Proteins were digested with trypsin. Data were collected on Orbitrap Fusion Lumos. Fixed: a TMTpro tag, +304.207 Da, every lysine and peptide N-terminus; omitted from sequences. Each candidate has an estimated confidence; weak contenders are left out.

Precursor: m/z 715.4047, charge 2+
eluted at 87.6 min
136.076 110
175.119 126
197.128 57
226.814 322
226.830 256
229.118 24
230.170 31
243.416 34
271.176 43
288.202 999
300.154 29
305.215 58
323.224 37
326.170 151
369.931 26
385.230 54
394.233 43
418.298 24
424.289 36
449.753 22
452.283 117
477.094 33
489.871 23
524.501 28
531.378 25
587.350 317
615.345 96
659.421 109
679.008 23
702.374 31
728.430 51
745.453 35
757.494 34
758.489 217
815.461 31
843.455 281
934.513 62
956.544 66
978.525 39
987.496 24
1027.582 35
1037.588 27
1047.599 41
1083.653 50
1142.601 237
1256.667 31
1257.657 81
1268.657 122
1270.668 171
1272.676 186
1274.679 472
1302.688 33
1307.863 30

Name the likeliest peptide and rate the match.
{"FYLDLADLR": "99%"}

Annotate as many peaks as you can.
175.119 y1+ | 288.202 y2+ | 587.350 y5+ | 702.374 y6+ | 815.461 y7+ | 978.525 y8+ | 452.283 b1+ | 615.345 b2+ | 728.430 b3+ | 843.455 b4+ | 956.544 b5+ | 1027.582 b6+ | 1142.601 b7+ | 271.176 y2-NH3+ | 424.289 a1+ | 229.118 internal LD | 300.154 internal DLA | 136.076 immonium Y | 305.215 intact tag

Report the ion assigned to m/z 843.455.
m/z 843.455 is assigned as b4+, that is, the first 4 residues (FYLD), charge 1+.

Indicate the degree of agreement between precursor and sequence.
That is an error of +0.8 ppm, since the calculated m/z is 715.4042.